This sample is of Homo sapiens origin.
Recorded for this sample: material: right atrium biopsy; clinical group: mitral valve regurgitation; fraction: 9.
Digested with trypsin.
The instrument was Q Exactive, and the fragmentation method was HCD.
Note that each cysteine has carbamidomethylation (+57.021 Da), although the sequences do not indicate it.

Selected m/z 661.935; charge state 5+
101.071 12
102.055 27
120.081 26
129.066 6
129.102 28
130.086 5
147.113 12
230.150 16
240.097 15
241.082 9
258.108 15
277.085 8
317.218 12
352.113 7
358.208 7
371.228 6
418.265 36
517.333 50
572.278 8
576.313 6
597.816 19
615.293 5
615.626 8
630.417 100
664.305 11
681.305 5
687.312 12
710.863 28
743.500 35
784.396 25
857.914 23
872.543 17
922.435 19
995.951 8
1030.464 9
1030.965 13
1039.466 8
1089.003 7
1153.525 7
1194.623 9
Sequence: TKQFAPIHAEAPEFM[+15.9949]EM[+15.9949]SVEQEILVTGIK (confidence 99%)
Calculated monoisotopic mass: 3304.6360 Da | Backbone bonds with an ion: 19 of 28 | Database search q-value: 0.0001 | Protein: ATP synthase F(1) complex subunit beta, mitochondrial (ATP5F1B, P06576) | Position in protein: 160-188 | Neutral mass: 3304.639 Da | Stretches of unproven order: T1-K2, F4-A5, P6-A11, P12-E13, G27-I28
Interpreted peaks:
imm(Q): 101.07
imm(E): 102.06
imm(F): 120.08
y1-H2O: 129.10
y1-NH3: 130.09
y1: 147.11
b2: 230.15
internal EQ-H2O: 240.10
internal EQ: 258.11
internal M[+15.9949]E: 277.09
y3: 317.22
b3: 358.21
internal LVTG: 371.23
y4: 418.27
y5: 517.33
b15³⁺: 572.28
b5: 576.31
b11²⁺: 597.82
b16³⁺: 615.29
b16³⁺ iso1: 615.63
y6: 630.42
b17³⁺: 664.31
b13²⁺: 710.86
y7: 743.50
b14²⁺: 784.40
b15²⁺: 857.91
y8: 872.54
b16²⁺: 922.44
b17²⁺: 995.95
b18-H2O²⁺: 1030.46
b18-NH3²⁺: 1030.97
b18²⁺: 1039.47
b19²⁺: 1089.00
b20²⁺: 1153.53
b11: 1194.62